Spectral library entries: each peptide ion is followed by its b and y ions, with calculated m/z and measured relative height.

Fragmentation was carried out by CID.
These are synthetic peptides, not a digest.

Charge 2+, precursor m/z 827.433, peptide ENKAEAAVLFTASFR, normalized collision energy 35
322.187	6	y2
357.674	8	b7(2+)
372.188	6	b3
407.209	20	b8(2+)
409.219	18	y3
421.232	4	y7(2+)
443.225	18	b4
463.751	4	b9(2+)
470.766	8	y8(2+)
480.257	22	y4
506.285	2	y9(2+)
537.285	10	b10(2+)
541.803	4	y10(2+)
572.267	20	b5
581.304	47	y5
587.809	2	b11(2+)
623.327	4	b12(2+)
641.843	6	y12(2+)
643.305	20	b6
666.843	6	b13(2+)
705.891	51	y13(2+)
714.342	27	b7
728.373	84	y6
740.378	10	b14(2+)
762.912	59	y14(2+)
813.410	33	b8
841.457	100	y7
926.494	35	b9
940.525	65	y8
1011.562	65	y9
1073.563	16	b10
1082.599	57	y10
1174.610	12	b11
1211.642	49	y11
1245.647	6	b12
1282.679	49	y12
1332.679	4	b13
1410.774	4	y13
1479.748	6	b14

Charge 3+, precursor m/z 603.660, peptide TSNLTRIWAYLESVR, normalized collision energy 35
175.119	3	y1
189.087	4	b2
274.187	5	y2
302.177	3	y5(2+)
303.130	5	b3
337.185	3	b6(2+)
361.219	31	y3
383.708	18	y6(2+)
393.727	6	b7(2+)
416.214	7	b4
419.227	5	y7(2+)
486.767	29	b8(2+)
490.262	87	y4
512.267	15	y8(2+)
517.262	4	b5
522.285	30	b9(2+)
568.809	6	y9(2+)
646.859	20	y10(2+)
660.359	25	b11(2+)
673.363	6	b6
697.383	60	y11(2+)
724.880	21	b12(2+)
753.925	29	y12(2+)
766.409	50	y6
768.396	15	b13(2+)
786.447	16	b7
810.946	100	y13(2+)
817.930	2	b14(2+)
837.446	38	y7
854.462	7	y14(2+)
972.526	6	b8
1023.526	8	y8
1043.563	14	b9
1206.627	6	b10

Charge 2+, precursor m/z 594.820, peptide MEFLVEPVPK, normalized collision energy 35
244.166	26	y2
261.090	44	b2
391.245	2	y7(2+)
408.159	41	b3
440.287	26	y4
464.779	20	y8(2+)
521.243	39	b4
529.300	4	y9(2+)
569.329	68	y5
620.311	37	b5
668.398	99	y6
749.354	19	b6
781.482	44	y7
846.407	2	b7
928.550	100	y8
945.475	43	b8
1042.528	3	b9
1057.593	6	y9

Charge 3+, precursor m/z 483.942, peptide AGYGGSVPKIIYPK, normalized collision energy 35
292.129	4	b3
349.151	2	b4
429.776	4	y7(2+)
465.756	3	b10(2+)
522.826	2	y9(2+)
551.337	12	y10(2+)
579.848	91	y11(2+)
633.397	2	y5
661.379	100	y12(2+)
689.890	47	y13(2+)
858.545	1	y7

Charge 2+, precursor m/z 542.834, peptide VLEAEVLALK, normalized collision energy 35
213.160	46	b2
260.197	6	y2
331.234	23	y3
342.202	14	b3
413.239	9	b4
436.758	4	y8(2+)
444.318	14	y4
493.300	13	y9(2+)
641.350	8	b6
672.429	23	y6
743.466	54	y7
754.435	15	b7
825.472	8	b8
872.509	100	y8
938.556	9	b9
985.593	8	y9

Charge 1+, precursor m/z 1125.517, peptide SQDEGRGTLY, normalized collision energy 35
609.336	2	y5
666.357	29	y6
673.290	13	b6
730.311	2	b7
795.400	100	y7
831.359	3	b8
910.427	9	y8
944.443	11	b9

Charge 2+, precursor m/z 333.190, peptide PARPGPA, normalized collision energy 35
169.097	17	b2
187.108	47	y2
211.629	3	b4(2+)
240.140	6	b5(2+)
244.129	6	y3
288.666	50	b6(2+)
325.198	100	b3
341.182	62	y4
422.251	3	b4
479.272	35	b5
497.283	58	y5
568.320	85	y6

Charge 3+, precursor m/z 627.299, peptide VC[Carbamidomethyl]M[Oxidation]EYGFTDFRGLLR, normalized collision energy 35
260.106	7	b2
381.243	17	y6(2+)
438.756	1	y7(2+)
489.280	3	y8(2+)
536.184	3	b4
562.814	3	y9(2+)
591.325	20	y10(2+)
672.857	19	y11(2+)
699.248	2	b5
737.378	26	y12(2+)
761.478	2	y6
810.896	100	y13(2+)
890.911	11	y14(2+)
1119.412	2	b9

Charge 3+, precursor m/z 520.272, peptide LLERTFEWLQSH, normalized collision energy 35
156.077	1	y1
227.175	12	b2
242.629	3	y4(2+)
243.109	5	y2
335.669	16	y5(2+)
356.218	1	b3
371.167	15	y3
380.721	6	b6(2+)
400.190	3	y6(2+)
445.243	30	b7(2+)
484.251	26	y4
512.319	2	b4
524.248	4	y8(2+)
538.282	14	b8(2+)
594.824	13	b9(2+)
602.299	6	y9(2+)
613.367	3	b5
658.854	10	b10(2+)
666.820	100	y10(2+)
670.331	32	y5
702.370	2	b11(2+)
723.362	32	y11(2+)
760.435	6	b6
799.373	7	y6
889.478	16	b7
1075.557	6	b8

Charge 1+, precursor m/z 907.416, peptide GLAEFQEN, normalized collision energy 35
371.193	4	b4
390.162	13	y3
518.261	12	b5
537.230	22	y4
646.320	33	b6
666.273	13	y5
737.310	21	y6
775.362	100	b7